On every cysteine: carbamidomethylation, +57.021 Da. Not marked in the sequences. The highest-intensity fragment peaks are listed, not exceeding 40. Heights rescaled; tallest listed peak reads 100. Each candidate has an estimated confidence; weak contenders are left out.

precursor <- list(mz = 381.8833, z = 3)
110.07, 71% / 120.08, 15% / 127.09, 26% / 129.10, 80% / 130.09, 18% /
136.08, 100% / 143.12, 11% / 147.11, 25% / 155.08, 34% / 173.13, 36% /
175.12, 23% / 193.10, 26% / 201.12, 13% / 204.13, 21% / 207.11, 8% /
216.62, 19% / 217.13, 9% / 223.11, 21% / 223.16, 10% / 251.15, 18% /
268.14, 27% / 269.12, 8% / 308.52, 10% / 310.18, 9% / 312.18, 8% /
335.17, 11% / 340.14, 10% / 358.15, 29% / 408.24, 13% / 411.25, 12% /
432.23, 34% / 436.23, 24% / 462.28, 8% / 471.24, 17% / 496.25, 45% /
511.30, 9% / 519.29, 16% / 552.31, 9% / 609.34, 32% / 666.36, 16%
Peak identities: 147.11: y1 +K, 204.13: y2 +G, 335.17: y3 +M, 432.23: y4 +P, 216.62: y4^2, 462.28: y8^2, 308.52: y8^3, 358.15: b3 +GYH, 471.24: b4 +L, 129.10: y1-H2O, 130.09: y1-NH3, 340.14: b3-H2O, 193.10: a2, 223.16: int. HL-CO, 251.15: int. HL, 110.07: imm. H, 136.08: imm. Y
Top candidate: GYHLLKPMGK
Probability correct: 99%
Mods: none; Calculated mass: 1142.6270 Da; Mass error: +0.9 ppm; Bond coverage: 7 of 9; From protein: Synaptic vesicle membrane protein VAT-1 homolog (Vat1, Q62465); Location: 285-294

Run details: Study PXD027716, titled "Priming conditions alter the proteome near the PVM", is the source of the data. The specimen is from Mus musculus. Digestion protease: trypsin. Tandem mass spectra were obtained on Q Exactive HF by means of HCD fragmentation.